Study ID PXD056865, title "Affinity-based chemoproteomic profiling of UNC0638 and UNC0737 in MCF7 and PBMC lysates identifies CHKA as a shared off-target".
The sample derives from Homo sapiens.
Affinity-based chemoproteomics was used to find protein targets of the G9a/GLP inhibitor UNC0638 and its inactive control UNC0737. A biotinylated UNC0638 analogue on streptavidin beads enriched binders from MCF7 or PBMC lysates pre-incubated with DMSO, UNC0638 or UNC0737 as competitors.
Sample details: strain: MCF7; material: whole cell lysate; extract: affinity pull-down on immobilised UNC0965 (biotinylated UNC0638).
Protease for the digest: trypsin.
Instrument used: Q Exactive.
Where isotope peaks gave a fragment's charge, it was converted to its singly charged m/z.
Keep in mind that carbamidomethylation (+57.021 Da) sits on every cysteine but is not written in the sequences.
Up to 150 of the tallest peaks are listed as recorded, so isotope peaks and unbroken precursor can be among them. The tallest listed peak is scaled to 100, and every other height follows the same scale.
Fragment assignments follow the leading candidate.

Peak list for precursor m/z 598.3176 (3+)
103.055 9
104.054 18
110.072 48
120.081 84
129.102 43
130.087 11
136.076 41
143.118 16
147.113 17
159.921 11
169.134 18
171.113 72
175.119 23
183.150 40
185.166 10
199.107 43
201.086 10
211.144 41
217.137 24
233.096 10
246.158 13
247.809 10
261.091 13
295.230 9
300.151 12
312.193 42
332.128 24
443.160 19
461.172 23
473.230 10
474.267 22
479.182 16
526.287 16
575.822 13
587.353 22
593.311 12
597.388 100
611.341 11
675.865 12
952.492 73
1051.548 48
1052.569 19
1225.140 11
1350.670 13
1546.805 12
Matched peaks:
y(1) +R	175.119
y(2) +A	246.158
y(4) +EV	474.267
y(5) +L	587.353
y(8) +NNH	952.492
y(9) 2+ +V	526.287
y(10) 2+ +V	575.822
y(11) 2+ +A	611.341
y(12) 2+ +E	675.865
b(2) +TP	199.107
b(3) +L	312.193
a(2)	171.113
int PL-CO	183.150
int EA	201.086
int PL	211.144
int ME-CO	233.096
int ME	261.091
int MEA	332.128
immonium M	104.054
immonium H	110.072
Suggested sequence: TPLMEAVVNNHLEVAR
Match confidence: 99%
Modifications: none
Elemental formula: C77H129N23O24S
Monoisotopic mass: 1791.9302 Da
Share of listed intensity explained: 49%
Backbone bonds with an ion: 11 of 15
Taxon: Homo sapiens
Stretches of unproven order: T1-P2, N9-H11, E13-V14